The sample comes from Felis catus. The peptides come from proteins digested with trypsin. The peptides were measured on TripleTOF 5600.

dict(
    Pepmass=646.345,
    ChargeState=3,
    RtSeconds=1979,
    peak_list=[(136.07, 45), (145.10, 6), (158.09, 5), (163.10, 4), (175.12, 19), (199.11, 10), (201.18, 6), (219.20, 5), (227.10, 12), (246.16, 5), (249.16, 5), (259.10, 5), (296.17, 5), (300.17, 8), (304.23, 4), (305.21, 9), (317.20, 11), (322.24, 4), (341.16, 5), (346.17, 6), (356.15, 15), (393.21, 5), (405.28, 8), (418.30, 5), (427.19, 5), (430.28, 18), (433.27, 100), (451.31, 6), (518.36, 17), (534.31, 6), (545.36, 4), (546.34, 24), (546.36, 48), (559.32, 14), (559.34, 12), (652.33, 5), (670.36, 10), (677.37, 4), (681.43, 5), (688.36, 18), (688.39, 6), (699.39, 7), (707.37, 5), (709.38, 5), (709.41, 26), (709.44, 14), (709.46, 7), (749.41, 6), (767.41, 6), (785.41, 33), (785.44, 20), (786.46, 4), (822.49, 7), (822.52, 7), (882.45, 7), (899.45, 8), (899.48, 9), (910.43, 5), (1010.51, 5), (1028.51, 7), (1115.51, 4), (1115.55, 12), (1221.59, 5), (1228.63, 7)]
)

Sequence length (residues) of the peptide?
It has 14 residues.

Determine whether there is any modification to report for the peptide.
The answer is yes: an iTRAQ 8-plex tag on the N-terminus.

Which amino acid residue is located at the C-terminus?
Arginine, written R.

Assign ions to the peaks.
{"175.12": "y1 +R", "246.16": "y2 +A", "317.20": "y3 +A", "430.28": "y4 +I", "559.32": "y5 +E", "688.36": "y6 +E", "785.41": "y7 +P", "393.21": "y7^2", "899.45": "y8 +N", "1028.51": "y9 +E", "1115.55": "y10 +S", "1228.63": "y11 +L", "433.27": "b1 +(itraq8)-Q", "546.36": "b2 +I", "709.41": "b3 +Y", "822.49": "b4 +L", "158.09": "y1-NH3", "300.17": "y3-NH3", "670.36": "y6-H2O", "767.41": "y7-H2O", "405.28": "a1", "518.36": "a2", "681.43": "a3", "199.11": "PE-CO internal", "227.10": "PE internal", "356.15": "PEE internal", "136.07": "Y immonium"}

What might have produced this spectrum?
(itraq8)-QIYLSENPEEIAAR
Certainty: 0.99
Other candidates: none close

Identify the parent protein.
Adaptor protein, phosphotyrosine interacting with PH domain and leucine zipper 1 (APPL1, A0ABI7ZPM7), residues 376 to 389.

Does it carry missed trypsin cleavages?
None.

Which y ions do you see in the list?
y1, y2, y3, y4, y5, y6, y7, y8, y9, y10 and y11.

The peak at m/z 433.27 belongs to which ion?
Ion: b1. m/z: 433.27. Corresponds to the first residue (Q), charge 1+.